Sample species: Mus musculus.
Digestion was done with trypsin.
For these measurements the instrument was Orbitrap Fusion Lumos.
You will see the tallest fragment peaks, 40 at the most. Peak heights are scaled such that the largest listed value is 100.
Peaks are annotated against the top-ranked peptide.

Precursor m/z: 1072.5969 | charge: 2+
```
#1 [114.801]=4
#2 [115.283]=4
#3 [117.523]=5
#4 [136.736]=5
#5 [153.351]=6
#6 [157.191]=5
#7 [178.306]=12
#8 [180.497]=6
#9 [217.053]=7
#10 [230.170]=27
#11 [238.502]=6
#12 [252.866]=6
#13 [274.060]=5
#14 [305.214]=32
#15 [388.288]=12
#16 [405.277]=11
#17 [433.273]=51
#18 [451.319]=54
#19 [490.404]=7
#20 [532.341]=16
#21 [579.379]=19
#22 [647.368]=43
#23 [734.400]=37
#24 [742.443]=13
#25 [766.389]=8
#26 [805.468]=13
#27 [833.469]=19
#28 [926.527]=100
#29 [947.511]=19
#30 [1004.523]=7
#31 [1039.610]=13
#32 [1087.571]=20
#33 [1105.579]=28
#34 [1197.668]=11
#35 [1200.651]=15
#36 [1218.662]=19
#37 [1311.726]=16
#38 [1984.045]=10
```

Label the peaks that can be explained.
926.527 y5, 451.319 y1, 433.273 b1, 647.368 b3, 734.400 b4, 305.214 tag ion, 1105.579 b8, 1087.571 b8-H2O, 1218.662 b9, 833.469 b5, 947.511 b6, 579.379 y2, 1311.726 y9, 532.341 b2, 1200.651 b9-H2O, 805.468 a5, 742.443 y3, 1039.610 y6, 405.277 a1, 1197.668 y8, 1004.523 b7

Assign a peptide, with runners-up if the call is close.
- (tmtpro)-QVDSVNGTLPSYQK(tmtpro) (firm, 99%)

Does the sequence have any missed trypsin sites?
None.

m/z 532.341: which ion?
The ion observed at m/z 532.341 is b2. It represents the first 2 residues (QV), charge 1+.

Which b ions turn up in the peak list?
b1, b2, b3, b4, b5, b6, b7, b8 and b9.

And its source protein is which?
Intersectin-2 (Itsn2, Q9Z0R6), residues 337 to 350 (other genes whose proteins hold it: 1).